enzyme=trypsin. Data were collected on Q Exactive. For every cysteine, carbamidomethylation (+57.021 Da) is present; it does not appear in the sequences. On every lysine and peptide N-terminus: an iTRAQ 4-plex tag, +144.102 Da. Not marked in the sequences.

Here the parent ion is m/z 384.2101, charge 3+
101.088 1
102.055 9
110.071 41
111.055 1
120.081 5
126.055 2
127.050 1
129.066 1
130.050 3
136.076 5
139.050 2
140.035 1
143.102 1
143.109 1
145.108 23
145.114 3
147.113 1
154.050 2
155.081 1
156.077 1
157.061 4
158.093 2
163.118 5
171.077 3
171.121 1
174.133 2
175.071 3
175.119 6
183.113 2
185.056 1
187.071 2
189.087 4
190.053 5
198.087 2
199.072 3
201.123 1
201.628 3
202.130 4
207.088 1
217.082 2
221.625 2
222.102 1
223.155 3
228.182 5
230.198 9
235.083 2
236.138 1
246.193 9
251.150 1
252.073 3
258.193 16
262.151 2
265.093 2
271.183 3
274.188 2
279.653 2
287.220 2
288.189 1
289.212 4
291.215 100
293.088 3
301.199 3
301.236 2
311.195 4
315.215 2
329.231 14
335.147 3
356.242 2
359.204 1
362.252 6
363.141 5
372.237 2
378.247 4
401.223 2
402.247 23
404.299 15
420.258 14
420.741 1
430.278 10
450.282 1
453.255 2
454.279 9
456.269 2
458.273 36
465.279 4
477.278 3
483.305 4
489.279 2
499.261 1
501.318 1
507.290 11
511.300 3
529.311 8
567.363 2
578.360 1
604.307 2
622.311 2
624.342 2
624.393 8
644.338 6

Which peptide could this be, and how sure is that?
LAEADSEK (prob. 99%)

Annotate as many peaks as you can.
102.055 imm E, 145.108 intact tag, 187.071 internal AD, 189.087 internal SE-CO, 199.072 internal SE-H2O, 201.628 y2-H2O^2, 217.082 internal SE, 230.198 a1, 258.193 b1, 274.188 y1-NH3, 291.215 y1, 301.236 a2, 329.231 b2, 402.247 y2-H2O, 420.258 y2, 430.278 a3, 458.273 b3, 489.279 y3-H2O, 501.318 a4, 507.290 y3, 511.300 b4-H2O, 529.311 b4, 604.307 y4-H2O, 622.311 y4, 644.338 b5